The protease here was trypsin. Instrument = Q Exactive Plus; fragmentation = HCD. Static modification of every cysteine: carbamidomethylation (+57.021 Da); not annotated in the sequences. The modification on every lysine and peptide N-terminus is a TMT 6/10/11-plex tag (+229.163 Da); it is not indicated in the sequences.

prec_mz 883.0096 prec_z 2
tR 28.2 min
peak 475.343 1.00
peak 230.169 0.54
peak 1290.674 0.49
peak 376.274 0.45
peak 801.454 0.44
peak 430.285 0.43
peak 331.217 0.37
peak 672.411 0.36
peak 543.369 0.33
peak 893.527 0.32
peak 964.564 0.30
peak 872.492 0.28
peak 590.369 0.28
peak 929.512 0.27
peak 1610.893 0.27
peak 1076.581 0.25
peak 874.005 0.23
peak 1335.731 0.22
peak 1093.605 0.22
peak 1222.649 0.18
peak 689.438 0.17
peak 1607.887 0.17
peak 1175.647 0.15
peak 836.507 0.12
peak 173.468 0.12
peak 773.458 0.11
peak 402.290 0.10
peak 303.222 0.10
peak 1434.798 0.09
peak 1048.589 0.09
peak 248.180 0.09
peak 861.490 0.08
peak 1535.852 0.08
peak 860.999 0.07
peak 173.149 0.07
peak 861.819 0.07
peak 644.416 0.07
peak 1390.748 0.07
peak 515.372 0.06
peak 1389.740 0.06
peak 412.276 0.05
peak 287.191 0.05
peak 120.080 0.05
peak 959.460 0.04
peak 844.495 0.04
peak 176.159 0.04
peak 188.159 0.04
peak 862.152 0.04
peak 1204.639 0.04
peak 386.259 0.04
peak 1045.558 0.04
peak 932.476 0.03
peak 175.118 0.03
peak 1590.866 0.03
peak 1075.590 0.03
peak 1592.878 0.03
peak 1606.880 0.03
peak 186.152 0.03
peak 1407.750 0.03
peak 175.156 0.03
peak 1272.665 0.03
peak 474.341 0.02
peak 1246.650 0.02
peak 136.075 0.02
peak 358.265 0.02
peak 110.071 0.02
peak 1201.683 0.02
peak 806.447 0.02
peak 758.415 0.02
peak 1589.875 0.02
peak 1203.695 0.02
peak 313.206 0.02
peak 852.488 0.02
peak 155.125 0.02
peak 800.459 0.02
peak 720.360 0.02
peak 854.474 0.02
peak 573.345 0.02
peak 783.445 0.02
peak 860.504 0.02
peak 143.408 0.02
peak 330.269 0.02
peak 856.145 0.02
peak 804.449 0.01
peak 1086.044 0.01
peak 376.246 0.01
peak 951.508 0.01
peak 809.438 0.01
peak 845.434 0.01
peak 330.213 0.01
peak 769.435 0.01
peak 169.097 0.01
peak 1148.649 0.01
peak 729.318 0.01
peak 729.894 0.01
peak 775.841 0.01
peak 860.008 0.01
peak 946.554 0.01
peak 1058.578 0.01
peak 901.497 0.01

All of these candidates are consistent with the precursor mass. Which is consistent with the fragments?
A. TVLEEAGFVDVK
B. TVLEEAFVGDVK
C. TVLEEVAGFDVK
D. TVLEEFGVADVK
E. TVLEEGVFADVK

A, that is, TVLEEAGFVDVK. Ion matches (b and y): 22 for A, 18 for B, 16 for C, 16 for D and 16 for E.

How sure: confident, 99%
Assigned peaks: 120.080 is imm F | 230.169 is tag ion | 303.222 is a1 | 331.217 is b1 | 358.265 is y1-H2O | 376.274 is y1 | 402.290 is a2 | 412.276 is b2-H2O | 430.285 is b2 | 475.343 is y2 | 515.372 is a3 | 543.369 is b3 | 573.345 is y3-NH3 | 590.369 is y3 | 644.416 is a4 | 672.411 is b4 | 689.438 is y4 | 773.458 is a5 | 783.445 is b5-H2O | 801.454 is b5 | 836.507 is y5 | 844.495 is a6 | 854.474 is b6-H2O | 872.492 is b6 | 874.005 is parent-H2O++ | 893.527 is y6 | 929.512 is b7 | 946.554 is y7-H2O | 964.564 is y7 | 1048.589 is a8 | 1058.578 is b8-H2O | 1075.590 is y8-H2O | 1076.581 is b8 | 1093.605 is y8 | 1175.647 is b9 | 1204.639 is y9-H2O | 1222.649 is y9 | 1272.665 is b10-H2O | 1290.674 is b10 | 1335.731 is y10 | 1389.740 is b11 | 1390.748 is b11 13C | 1434.798 is y11